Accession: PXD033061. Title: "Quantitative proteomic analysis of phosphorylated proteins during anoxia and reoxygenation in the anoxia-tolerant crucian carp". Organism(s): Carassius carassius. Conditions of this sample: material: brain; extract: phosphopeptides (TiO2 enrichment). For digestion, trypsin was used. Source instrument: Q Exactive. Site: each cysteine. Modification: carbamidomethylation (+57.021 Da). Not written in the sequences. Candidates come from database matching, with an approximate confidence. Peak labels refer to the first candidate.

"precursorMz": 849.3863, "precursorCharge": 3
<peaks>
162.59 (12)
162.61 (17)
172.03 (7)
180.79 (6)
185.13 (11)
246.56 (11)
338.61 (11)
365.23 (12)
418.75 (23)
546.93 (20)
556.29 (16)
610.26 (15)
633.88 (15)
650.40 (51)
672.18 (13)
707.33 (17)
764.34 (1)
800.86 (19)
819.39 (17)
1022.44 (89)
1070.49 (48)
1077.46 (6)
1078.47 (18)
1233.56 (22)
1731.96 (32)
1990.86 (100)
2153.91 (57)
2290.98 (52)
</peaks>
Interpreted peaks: y7 at 707.33 | y10 at 1022.44 | y18 at 1990.86 | y19 at 2153.91 | y19²⁺ at 1077.46 | y20 at 2290.98 | b2 at 185.13 | b5 at 556.29 | b10 at 1070.49 | b11 at 1233.56
Likeliest peptide: AIAHYEQAADYYKGEESNSSANK [fairly confident, 90%]
Error: +0.5 ppm
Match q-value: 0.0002